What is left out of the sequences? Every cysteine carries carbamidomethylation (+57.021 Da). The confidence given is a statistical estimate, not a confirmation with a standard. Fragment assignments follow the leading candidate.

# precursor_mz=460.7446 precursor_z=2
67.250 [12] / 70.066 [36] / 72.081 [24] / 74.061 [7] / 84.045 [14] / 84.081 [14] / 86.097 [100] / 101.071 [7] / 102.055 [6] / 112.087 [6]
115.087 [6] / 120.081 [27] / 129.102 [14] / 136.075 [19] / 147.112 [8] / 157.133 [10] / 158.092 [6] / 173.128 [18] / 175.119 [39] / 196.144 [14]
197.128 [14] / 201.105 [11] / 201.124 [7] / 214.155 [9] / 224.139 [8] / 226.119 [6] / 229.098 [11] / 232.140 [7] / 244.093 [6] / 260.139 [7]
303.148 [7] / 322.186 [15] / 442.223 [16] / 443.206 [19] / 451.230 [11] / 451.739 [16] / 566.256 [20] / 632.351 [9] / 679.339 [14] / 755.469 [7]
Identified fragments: 84.05 (imm. E-H2O); 86.10 (imm. L/I); 101.07 (a1+); 102.06 (imm. E); 112.09 (imm. R-NH3); 120.08 (imm. F); 158.09 (y1-NH3+); 175.12 (y1+); 214.16 (a2+); 224.14 (b2-H2O+); 322.19 (y2+); 451.23 (y3+); 451.74 (prec-H2O++); 566.26 (y4+); 679.34 (y5+)
Likeliest peptide: QLLDEFR
Match confidence: secure, 99%
Could also be: -
Modifications: none
Molecular formula: C41H65N11O13
Calculated monoisotopic mass: 919.4763 Da
Mass error: -1.8 ppm
Matched intensity: 49%
Bond coverage: 5 of 6
Protein: Zinc finger (CCCH type) motif-containing protein (TGGT1_218300, S7WHJ3)
Order not shown by the fragments: Q1-L2

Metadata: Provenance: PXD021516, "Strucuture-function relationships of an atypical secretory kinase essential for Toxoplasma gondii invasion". Sample: Toxoplasma gondii GT1. Digestion of the proteins employed trypsin. Analysis was carried out on Q Exactive Plus.